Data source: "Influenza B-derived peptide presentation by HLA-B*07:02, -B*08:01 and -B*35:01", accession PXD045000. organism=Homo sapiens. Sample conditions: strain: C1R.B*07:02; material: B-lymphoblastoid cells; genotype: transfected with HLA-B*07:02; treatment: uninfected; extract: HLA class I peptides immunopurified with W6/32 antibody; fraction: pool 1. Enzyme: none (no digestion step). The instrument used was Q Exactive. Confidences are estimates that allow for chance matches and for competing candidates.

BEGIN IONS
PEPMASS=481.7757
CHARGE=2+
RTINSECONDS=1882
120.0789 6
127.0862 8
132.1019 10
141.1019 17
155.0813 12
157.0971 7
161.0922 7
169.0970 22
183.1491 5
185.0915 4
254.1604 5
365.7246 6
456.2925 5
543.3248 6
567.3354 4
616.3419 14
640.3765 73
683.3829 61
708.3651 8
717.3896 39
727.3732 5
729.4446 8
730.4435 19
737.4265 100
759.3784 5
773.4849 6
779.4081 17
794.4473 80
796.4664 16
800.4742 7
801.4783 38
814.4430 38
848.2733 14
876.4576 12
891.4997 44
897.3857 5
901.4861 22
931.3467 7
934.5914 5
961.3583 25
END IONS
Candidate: APGPPSPRAL
Estimated confidence: 0.99
Chemical formula: C43H71N13O12 | Monoisotopic mass: 961.5345 Da | Share of listed intensity explained: 49% | Backbone bonds with an ion: 7 of 9 | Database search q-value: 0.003 | Protein match: Armadillo repeat-containing protein 5 (ARMC5, Q96C12) | Measured neutral mass: 961.537 Da | Order taken from the database: P7-A9
Fragment annotation: {"132.1019": "y1", "456.2925": "y4", "543.3248": "y5", "640.3765": "y6", "737.4265": "y7", "794.4473": "y8", "891.4997": "y9", "169.0970": "b2", "141.1019": "a2", "127.0862": "internal PG-CO", "155.0813": "internal PG", "157.0971": "internal PS-CO", "185.0915": "internal PS", "254.1604": "internal PR"}